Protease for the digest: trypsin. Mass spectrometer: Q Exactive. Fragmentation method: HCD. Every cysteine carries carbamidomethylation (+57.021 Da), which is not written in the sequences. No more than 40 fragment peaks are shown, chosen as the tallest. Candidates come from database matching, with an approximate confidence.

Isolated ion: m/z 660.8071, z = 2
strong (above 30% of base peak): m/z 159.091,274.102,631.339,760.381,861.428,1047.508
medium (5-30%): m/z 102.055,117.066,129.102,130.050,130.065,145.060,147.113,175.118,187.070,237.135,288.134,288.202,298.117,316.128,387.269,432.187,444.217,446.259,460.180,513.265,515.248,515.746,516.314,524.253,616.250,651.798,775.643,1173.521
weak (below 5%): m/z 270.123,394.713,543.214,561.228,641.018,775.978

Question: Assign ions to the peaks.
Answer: y1 at 175.118 | y2 at 288.202 | y3 at 387.269 | y4 at 516.314 | y5 at 631.339 | y6 at 760.381 | y7 at 861.428 | y8 at 1047.508 | y8++ at 524.253 | b2 at 145.060 | b3 at 274.102 | b4 at 460.180 | b5 at 561.228 | y8-H2O++ at 515.248 | y8-NH3++ at 515.746 | b5-H2O at 543.214 | a2 at 117.066 | a4 at 432.187 | precursor-H2O++ at 651.798 | int GE at 187.070 | int WT-H2O at 270.123 | int WT at 288.134 | int EW-H2O at 298.117 | int EW at 316.128 | E immonium at 102.055 | W immonium at 159.091

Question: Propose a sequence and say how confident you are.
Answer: {"SGEWTEDEVLR": "99%"}

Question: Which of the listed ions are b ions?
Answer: b2, b3, b4 and b5.

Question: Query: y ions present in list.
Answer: y1, y2, y3, y4, y5, y6, y7 and y8.

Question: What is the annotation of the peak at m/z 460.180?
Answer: m/z 460.180, ion b4, the first 4 residues (SGEW), charge 1+.

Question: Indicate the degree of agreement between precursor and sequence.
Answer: theoretical_mz=660.8070; error=+0.2 ppm.